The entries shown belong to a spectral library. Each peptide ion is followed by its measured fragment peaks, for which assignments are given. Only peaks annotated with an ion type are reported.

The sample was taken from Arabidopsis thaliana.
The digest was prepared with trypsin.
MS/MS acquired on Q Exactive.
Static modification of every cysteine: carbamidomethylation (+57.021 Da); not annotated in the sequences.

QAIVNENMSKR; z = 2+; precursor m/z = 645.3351
101.071 10 a(1)
172.108 23 a(2)
175.119 39 y(1)
182.092 37 b(2)-H2O
200.103 52 b(2)
214.119 10 int(VN)
285.194 10 a(3)
295.177 15 b(3)-H2O
296.161 14 b(3)-NH3
313.187 31 b(3)
439.711 11 y(7)++
489.245 18 y(8)++
635.327 14 y(5)
636.331 100 prec-H2O++
764.368 20 y(6)
861.390 15 y(7)-NH3
878.416 74 y(7)
977.484 72 y(8)
1090.559 40 y(9)
Estimated confidence: 99%

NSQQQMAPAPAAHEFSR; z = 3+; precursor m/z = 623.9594
141.102 11 int(AP-CO)
169.097 21 int(AP)
174.088 11 a(2)
175.119 10 y(1)
257.124 17 int(QQ)
313.110 10 b(3)-NH3
330.141 15 b(3)
457.727 100 y(8)++
541.774 41 y(10)++
577.293 17 y(11)++
675.318 19 y(5)
746.359 15 y(6)
817.395 14 y(7)
914.448 56 y(8)
985.475 16 y(9)
1082.534 51 y(10)
Estimated confidence: 99%

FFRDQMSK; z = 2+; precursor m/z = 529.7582
84.045 5 imm Q-NH3
84.081 56 imm K-NH3
101.071 4 imm Q
101.107 4 imm K
104.053 24 imm M
120.081 41 imm F
129.102 100 y(1)-H2O
130.086 27 y(1)-NH3
147.113 40 y(1)
216.134 14 y(2)-H2O
234.145 34 y(2)
267.149 10 a(2)
295.144 4 b(2)
347.668 6 b(5)++
365.184 6 y(3)
451.241 6 b(3)
476.215 4 y(4)-NH3
493.244 5 y(4)
520.751 12 prec-H2O++
521.246 8 prec-NH3++
566.271 22 b(4)
666.333 6 a(5)
694.329 35 b(5)
825.366 25 b(6)
884.401 12 a(7)
894.392 10 b(7)-H2O
912.404 20 b(7)
Estimated confidence: 99%